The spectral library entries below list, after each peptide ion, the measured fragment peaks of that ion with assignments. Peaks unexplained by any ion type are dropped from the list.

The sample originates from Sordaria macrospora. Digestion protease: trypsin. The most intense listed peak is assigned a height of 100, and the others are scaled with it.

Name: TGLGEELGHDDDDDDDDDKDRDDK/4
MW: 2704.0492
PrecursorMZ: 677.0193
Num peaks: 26
254.150 14 b3-18
262.139 88 y2
272.161 30 b3
316.114 47 int GEE
388.696 27 y6(2+)
429.197 12 int LGEE
503.724 39 y8(2+)
533.268 42 y4
630.281 13 y5-18
648.296 24 y5
706.931 10 y18(3+)
707.268 22 y18(3+) iso1
776.383 30 y6
811.979 52 y21(3+)
873.423 16 y7-18
891.409 50 y7
897.309 14 y15-18(2+)
1006.441 10 y8
1059.913 11 y18(2+)
1121.468 42 y9
1236.493 75 y10
1466.531 10 y12
1811.629 41 y15
1948.688 46 y16
1987.693 30 y17-18
2005.697 100 y17
Match probability: 0.99

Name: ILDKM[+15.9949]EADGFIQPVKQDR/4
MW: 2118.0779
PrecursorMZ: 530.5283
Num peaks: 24
175.120 10 y1
199.181 28 a2
226.118 6 int QP
227.176 6 b2
242.150 3 int IQ
320.124 6 int DGF
418.204 3 y3
426.734 7 y7-18(2+)
546.301 10 y4
631.644 2 y16(3+)
645.368 5 y5
687.361 2 y12(2+)
725.394 3 y6-17
742.421 100 y6
851.459 2 b15(2+)
853.456 7 y7-17
870.479 20 y7
983.552 12 y8
1187.654 11 y10
1302.682 10 y11
1502.754 4 y13
1585.797 9 y14-64
1713.882 4 y15-64
2006.006 12 y17
Match probability: 0.99

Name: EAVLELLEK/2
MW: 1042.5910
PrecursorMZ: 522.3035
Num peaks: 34
84.044 8 Imm-E-18
84.081 8 Imm-K-17
86.097 100 Imm-L/I
102.055 12 a1
129.102 14 y1-18
130.086 8 y1-17
143.118 7 int AV-28
147.113 22 y1
171.112 6 int AV
173.092 26 a2
183.076 19 b2-18
185.164 17 int VL-28
199.180 3 int LL-28
201.086 34 b2
213.160 9 int VL
215.139 7 int LE-28
227.175 2 int LL
243.133 29 int LE
258.145 16 y2-18
276.155 18 y2
282.145 12 b3-18
300.155 7 b3
338.206 2 int LEL-18
342.200 6 int VLE
356.218 19 int LEL
389.240 20 y3
395.228 9 b4-18
502.323 38 y4
524.266 6 b5-18
613.355 12 y5-18
631.365 64 y5
744.450 81 y6
843.520 21 y7
914.561 3 y8
Match probability: 0.99

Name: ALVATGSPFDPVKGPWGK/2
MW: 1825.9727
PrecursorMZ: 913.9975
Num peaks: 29
129.102 22 y1-18
147.113 5 y1
157.133 17 a2
173.093 8 int AT
185.128 55 b2
204.135 10 y2
284.196 47 b3
325.225 7 int PVK
329.183 13 int VATG
355.235 17 b4
360.156 12 int PFD
487.264 5 y4
544.288 41 y5
582.321 16 b7-18
600.338 17 b7
614.331 5 y11(2+)
672.385 28 y6
868.505 100 y8
905.486 6 precursor-17(2+)
983.512 6 y9
1130.581 5 y10
1227.652 74 y11
1228.656 76 y11 iso1
1314.669 7 y12
1354.688 5 y13-17
1371.682 12 y13
1472.742 7 y14
1543.788 15 y15
1544.791 23 y15 iso1
Match probability: 0.99

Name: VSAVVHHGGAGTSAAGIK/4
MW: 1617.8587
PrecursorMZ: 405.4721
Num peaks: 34
129.103 34 y1-18
130.086 39 y1-17
143.118 39 int AV-28
147.113 70 y1
159.076 35 int SA
159.113 38 y3(2+)
169.097 13 b2-18
171.113 9 int AV
187.108 28 b2
200.103 10 int AAG
237.135 15 int VH
240.134 27 b3-18
258.145 27 b3
260.197 14 y2
275.125 10 int HH
287.135 8 int GAGT
317.218 56 y3
329.218 9 a4
336.201 8 int VVH
357.213 13 b4
374.194 8 int VHH
388.255 100 y4
422.725 5 b9(2+)
459.293 47 y5
486.754 14 b11(2+)
546.326 53 y6
593.336 5 b6
622.830 10 y14-18(2+)
871.459 19 y11-18
889.468 7 y11
1008.524 27 y12-18
1055.542 22 b12-18
1142.563 17 b13-18
1145.572 16 y13-18
Match probability: 0.99